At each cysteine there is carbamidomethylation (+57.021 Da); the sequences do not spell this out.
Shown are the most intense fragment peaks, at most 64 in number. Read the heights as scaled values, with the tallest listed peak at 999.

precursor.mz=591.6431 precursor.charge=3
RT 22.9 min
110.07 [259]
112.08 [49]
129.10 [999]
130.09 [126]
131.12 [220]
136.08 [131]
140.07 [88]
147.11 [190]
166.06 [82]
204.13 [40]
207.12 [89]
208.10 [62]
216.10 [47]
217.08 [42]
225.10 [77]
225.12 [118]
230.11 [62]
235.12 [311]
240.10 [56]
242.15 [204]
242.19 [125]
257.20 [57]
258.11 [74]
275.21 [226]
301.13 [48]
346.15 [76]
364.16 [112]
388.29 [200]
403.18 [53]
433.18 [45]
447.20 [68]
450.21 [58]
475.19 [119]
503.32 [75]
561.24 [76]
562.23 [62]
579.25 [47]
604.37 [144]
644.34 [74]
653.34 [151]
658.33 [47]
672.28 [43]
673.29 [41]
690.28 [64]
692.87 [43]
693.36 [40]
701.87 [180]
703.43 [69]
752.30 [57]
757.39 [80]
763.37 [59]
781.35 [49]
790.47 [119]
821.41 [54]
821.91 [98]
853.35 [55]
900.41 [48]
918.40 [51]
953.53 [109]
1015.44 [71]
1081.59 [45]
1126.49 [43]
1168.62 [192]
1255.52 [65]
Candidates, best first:
* IQEPHSQYSVTDLKK, 99%
Modified residues: none
Precursor error: -1.7 ppm
Bonds covered: 13 of 14
Observed mass: 1771.907 Da
Residues whose order the peaks leave open: I1-Q2
What each peak is: 110.07: Imm-H, 129.10: y1-H2O, 130.09: y1-NH3, 136.08: Imm-Y, 147.11: y1, 207.12: int. PH-CO, 216.10: int. SQ, 217.08: int. TD, 225.10: int. HS, 225.12: b2-NH3, 230.11: int. QE-CO, 235.12: int. PH, 240.10: int. QE-H2O, 242.15: b2, 242.19: int. LK, 257.20: y2-H2O, 258.11: int. QE, 275.21: y2, 346.15: int. EPH-H2O, 364.16: int. EPH, 388.29: y3, 403.18: int. SVTD, 450.21: int. PHSQ, 503.32: y4, 604.37: y5, 644.34: y11-H2O++, 653.34: y11++, 692.87: y12-H2O++, 693.36: y12-NH3++, 701.87: y12++, 703.43: y6, 757.39: y13-H2O++, 790.47: y7, 821.41: y14-H2O++, 821.91: y14-NH3++, 953.53: y8, 1081.59: y9, 1168.62: y10

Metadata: Conditions of this sample: run type: standard. For these spectra the fragmentation method was HCD. These are synthetic peptides, not a digest.